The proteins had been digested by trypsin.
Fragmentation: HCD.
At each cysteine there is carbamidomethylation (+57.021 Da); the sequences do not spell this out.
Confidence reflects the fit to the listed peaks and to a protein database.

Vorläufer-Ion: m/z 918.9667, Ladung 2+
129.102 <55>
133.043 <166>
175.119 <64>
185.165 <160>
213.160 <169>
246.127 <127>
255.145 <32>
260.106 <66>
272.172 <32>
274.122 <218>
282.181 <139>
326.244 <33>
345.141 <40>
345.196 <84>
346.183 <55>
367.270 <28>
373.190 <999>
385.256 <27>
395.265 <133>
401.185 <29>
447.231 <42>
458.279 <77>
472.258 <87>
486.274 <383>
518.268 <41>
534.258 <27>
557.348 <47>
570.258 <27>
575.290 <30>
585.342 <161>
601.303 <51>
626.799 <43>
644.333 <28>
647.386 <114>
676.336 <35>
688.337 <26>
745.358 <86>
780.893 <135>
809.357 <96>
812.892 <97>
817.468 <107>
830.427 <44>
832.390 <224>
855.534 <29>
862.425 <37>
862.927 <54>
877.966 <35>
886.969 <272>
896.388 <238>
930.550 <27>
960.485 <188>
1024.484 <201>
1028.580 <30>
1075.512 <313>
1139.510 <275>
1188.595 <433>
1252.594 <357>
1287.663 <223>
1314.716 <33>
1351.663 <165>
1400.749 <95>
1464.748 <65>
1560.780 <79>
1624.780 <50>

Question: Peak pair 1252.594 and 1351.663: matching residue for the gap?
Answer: The separation is 99.069, consistent with valine (V) at residue mass 99.068.

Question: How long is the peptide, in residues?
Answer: The peptide is 17 residues long.

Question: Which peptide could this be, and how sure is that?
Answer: IVCLVLDKSGSM[+15.9949]ATGNR
Est. probability: 99%

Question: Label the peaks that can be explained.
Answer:
y1+ +R 175.119
y3+ +GN 346.183
y4+ +T 447.231
y5+ +A 518.268
y8+ +GSM[+15.9949] 809.357
y9+ +S 896.388
y10+ +K 1024.484
y11+ +D 1139.510
y11++ 570.258
y12+ +L 1252.594
y12++ 626.799
y13+ +V 1351.663
y13++ 676.336
y14+ +L 1464.748
y15+ +C 1624.780
y15++ 812.892
y16++ +V 862.425
b2+ +IV 213.160
b3+ +C 373.190
b4+ +L 486.274
b5+ +V 585.342
b9+ 1028.580
y6-CH4SO+ 601.303
y7-CH4SO+ 688.337
y8-CH4SO+ 745.358
y9-CH4SO+ 832.390
y10-CH4SO+ 960.485
y11-CH4SO+ 1075.512
y12-CH4SO+ 1188.595
y13-CH4SO+ 1287.663
y13-CH4SO++ 644.333
y14-CH4SO+ 1400.749
y15-CH4SO+ 1560.780
y15-CH4SO++ 780.893
y16-CH4SO++ 830.427
a2+ 185.165
a3+ 345.196
a4+ 458.279
a5+ 557.348
parent-CH4SO++ 886.969
internal CL-CO 246.127
internal VC 260.106
internal CL 274.122
internal LVL 326.244
internal VCLV 472.258
imm. C(cam) 133.043
y16++ isotope 862.927

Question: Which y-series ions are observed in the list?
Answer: y1, y3, y4, y5, y8, y9, y10, y11, y12, y13, y14, y15 and y16.

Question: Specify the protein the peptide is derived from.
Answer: Calcium-activated chloride channel regulator 1 (CLCA1, A8K7I4), residues 306 to 322.

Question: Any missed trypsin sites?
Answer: 1 missed: after K8.